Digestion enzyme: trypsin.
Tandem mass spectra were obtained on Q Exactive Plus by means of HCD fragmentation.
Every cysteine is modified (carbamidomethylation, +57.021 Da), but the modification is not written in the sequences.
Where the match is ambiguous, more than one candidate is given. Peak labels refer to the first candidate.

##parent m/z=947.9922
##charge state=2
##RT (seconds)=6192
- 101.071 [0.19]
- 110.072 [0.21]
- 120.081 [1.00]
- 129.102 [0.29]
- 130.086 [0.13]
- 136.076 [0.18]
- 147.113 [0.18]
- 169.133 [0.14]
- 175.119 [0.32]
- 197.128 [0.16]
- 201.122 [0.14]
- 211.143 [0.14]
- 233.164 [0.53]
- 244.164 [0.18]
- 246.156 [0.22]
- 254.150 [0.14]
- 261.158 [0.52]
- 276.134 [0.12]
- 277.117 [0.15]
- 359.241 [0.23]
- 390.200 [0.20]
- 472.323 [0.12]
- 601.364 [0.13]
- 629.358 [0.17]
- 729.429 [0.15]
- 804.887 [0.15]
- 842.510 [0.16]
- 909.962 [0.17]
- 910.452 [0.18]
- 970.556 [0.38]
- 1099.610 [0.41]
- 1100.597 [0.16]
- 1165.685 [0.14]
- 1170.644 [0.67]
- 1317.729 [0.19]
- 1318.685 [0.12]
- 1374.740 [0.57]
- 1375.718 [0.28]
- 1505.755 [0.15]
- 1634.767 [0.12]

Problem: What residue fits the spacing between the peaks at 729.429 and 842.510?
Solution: The distance between the peaks is 113.081, which fits the residue mass of leucine or isoleucine (L/I), 113.084.

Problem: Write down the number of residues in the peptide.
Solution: Residue count: 16.

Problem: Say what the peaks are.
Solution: y1 at 175.12, y2 at 246.16, y3 at 359.24, y4 at 472.32, y5 at 601.36, y6 at 729.43, y7 at 842.51, y8 at 970.56, y9 at 1099.61, y10 at 1170.64, y11 at 1317.73, y12 at 1374.74, y13 at 1505.76, b2 at 261.16, b3 at 390.20, a2 at 233.16, int. GFA at 276.13, int. FE at 277.12, imm(Q) at 101.07, imm(F) at 120.08

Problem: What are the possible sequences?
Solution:
1. LFEMGFAEQLQEIIAR - 99%

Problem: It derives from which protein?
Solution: ATP-dependent RNA helicase DDX54 (DDX54, Q8TDD1), residues 252 to 267.

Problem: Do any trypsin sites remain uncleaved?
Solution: None present.